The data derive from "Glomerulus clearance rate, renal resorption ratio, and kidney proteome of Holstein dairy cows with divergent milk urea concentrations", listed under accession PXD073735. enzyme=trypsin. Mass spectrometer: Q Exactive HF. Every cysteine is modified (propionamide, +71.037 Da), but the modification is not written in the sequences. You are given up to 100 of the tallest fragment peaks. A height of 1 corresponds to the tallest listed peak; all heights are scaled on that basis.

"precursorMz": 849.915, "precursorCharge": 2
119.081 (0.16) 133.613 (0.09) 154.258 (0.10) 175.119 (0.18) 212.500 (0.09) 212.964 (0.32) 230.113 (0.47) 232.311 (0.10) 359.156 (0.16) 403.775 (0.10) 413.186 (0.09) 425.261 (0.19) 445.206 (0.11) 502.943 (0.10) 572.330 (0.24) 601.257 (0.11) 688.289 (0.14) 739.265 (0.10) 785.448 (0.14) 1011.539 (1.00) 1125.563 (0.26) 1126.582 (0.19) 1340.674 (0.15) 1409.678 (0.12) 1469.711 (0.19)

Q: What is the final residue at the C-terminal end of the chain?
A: The residue is arginine (R).

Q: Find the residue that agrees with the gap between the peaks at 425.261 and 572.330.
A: The gap amounts to 147.069; the matching residue is phenylalanine (F) at residue mass 147.068.

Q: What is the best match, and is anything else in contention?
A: TQESQNPENVFHIR (99%)

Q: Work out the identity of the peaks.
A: 175.119 = y(1); 230.113 = b(2); 359.156 = b(3); 425.261 = y(3); 572.330 = y(4); 688.289 = b(6); 785.448 = y(6); 1011.539 = y(8); 1340.674 = y(11); 1469.711 = y(12)

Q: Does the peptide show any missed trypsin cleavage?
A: Missed cleavages: none.

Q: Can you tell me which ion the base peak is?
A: Ion: y(8). m/z: 1011.539. Corresponds to the last 8 residues (PENVFHIR), charge 1+.

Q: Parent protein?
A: Acyl-coenzyme A thioesterase 9, mitochondrial (ACOT9, Q3SWX2), residues 23 to 36.